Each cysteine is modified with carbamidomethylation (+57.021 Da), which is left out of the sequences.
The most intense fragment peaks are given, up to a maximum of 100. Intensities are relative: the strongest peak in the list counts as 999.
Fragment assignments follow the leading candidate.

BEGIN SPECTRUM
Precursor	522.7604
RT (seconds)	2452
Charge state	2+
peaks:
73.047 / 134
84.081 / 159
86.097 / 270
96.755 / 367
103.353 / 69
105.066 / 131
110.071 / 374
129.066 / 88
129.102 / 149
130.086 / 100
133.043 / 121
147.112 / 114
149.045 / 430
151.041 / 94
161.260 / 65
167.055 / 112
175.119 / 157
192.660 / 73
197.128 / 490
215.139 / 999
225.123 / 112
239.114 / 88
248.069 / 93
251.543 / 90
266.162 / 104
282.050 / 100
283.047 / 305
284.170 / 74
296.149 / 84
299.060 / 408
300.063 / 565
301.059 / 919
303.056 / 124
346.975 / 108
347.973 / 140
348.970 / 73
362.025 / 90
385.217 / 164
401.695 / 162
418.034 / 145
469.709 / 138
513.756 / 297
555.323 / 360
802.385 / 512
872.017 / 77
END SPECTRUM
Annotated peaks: 147.11 (y1 +K), 284.17 (y2 +H), 385.22 (y3 +T), 555.32 (y5 +AV), 802.39 (y7 +SC), 401.70 (y7²⁺), 129.10 (y1-H2O), 130.09 (y1-NH3), 266.16 (y2-H2O), 225.12 (b2-H2O), 215.14 (a2), 513.76 (p-H2O²⁺), 84.08 (immonium K-NH3), 86.10 (immonium L/I), 110.07 (immonium H), 133.04 (immonium C(cam))
Potential peptides:
1. EISCAVTHK (confident)
Molecular formula: C43H73N13O15S | Intensity explained: 41% | Bonds covered: 5 of 8 | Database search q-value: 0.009 | Source protein: PDZ domain-containing protein (TRIADDRAFT_24172, B3RV62) | Location: 436-444

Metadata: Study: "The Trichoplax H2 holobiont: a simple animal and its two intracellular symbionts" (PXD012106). The sample under study is from Trichoplax sp. H2. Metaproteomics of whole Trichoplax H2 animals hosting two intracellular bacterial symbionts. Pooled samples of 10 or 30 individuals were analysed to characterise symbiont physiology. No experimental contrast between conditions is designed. Experimental condition: material: whole animals. enzyme=trypsin. How were the spectra acquired? On Q Exactive, using HCD.